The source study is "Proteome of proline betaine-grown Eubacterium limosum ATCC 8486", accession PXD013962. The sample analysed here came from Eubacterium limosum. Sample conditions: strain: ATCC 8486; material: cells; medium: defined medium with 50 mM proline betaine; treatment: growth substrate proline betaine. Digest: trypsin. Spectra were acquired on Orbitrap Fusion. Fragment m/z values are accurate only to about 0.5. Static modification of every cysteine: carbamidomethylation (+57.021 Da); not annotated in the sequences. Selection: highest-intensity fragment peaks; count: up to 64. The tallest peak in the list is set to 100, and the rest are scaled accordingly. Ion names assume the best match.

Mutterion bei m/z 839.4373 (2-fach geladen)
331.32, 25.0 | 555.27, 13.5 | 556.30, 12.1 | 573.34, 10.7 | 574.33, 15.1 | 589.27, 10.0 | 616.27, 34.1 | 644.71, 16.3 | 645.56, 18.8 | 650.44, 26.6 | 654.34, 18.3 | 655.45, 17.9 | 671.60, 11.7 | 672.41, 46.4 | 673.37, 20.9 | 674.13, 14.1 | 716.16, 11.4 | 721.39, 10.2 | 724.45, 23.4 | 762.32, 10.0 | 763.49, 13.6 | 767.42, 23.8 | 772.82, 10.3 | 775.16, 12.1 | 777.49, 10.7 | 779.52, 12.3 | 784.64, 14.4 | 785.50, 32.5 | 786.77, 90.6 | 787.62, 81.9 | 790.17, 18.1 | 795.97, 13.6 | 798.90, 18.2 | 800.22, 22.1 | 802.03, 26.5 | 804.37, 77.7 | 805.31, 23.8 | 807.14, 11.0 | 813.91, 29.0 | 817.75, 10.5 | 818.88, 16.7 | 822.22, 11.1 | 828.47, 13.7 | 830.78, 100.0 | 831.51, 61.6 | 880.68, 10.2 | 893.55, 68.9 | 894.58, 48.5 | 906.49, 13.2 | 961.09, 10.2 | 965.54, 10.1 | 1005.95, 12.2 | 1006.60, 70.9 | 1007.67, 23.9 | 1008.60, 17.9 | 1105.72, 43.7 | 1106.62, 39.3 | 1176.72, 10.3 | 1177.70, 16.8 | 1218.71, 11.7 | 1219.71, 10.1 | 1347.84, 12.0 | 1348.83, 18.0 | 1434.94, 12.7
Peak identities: y2 at 331.32; y6 at 777.49; y13 2+ at 790.17; b5 at 574.33; b6 at 671.60; b11 at 1218.71; b12 at 1347.84; parent-H2O 2+ at 830.78; b11 isotope at 1219.71
Putative IDs:
1. VILTM(+15.99)PETMSVERR	75%
2. VILTMPETM(+15.99)SVERR	15%
The fragments leave the site open.